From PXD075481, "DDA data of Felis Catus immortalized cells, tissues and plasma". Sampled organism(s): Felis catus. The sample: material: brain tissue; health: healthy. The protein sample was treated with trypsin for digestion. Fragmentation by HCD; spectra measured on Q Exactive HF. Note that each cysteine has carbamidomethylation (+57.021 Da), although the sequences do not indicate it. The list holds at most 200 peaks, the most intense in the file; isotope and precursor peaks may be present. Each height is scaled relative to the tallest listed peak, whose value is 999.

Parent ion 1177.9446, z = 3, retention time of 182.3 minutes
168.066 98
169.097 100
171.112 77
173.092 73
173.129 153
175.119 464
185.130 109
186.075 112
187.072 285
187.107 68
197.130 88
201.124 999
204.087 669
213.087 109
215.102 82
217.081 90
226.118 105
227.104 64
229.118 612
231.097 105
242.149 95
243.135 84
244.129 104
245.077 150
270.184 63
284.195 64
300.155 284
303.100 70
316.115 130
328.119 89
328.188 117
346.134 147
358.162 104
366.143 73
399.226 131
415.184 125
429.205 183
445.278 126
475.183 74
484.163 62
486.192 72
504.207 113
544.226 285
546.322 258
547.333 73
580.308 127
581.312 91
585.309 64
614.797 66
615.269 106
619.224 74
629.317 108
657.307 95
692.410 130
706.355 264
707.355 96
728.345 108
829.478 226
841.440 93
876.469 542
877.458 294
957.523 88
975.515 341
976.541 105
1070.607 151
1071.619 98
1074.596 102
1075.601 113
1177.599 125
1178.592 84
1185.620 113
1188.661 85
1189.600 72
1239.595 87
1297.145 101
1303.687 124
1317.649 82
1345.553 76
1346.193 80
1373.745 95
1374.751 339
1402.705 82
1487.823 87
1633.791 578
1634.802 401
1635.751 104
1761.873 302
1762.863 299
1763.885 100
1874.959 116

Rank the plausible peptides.
DLADELALVDVMEDKLKGEMMDLQHGSLFLR [secure]

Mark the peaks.
| m/z | ion |
|---|---|
| 175.119 | y1 |
| 201.124 | a2 |
| 229.118 | b2 |
| 284.195 | internal ALV |
| 300.155 | b3 |
| 316.115 | internal ADE |
| 328.188 | internal LVD |
| 358.162 | internal DEL |
| 399.226 | internal ALVD |
| 415.184 | b4 |
| 475.183 | internal DVME |
| 544.226 | b5 |
| 629.317 | a6 |
| 657.307 | b6 |
| 692.410 | y6 |
| 728.345 | b7 |
| 829.478 | y7 |
| 841.440 | b8 |
| 957.523 | y8 |
| 1070.607 | y9 |
| 1071.619 | y9 M+1 |
| 1185.620 | y10 |
| 1189.600 | y20++ |
| 1402.705 | y24++ |
| 1633.791 | y14 |
| 1634.802 | y14 M+1 |
| 1761.873 | y15 |
| 1762.863 | y15 M+1 |
| 1874.959 | y16 |

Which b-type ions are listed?
b2, b3, b4, b5, b6, b7 and b8.

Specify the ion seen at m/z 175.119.
m/z 175.119 is due to y1, that is, the last residue (R), charge 1+.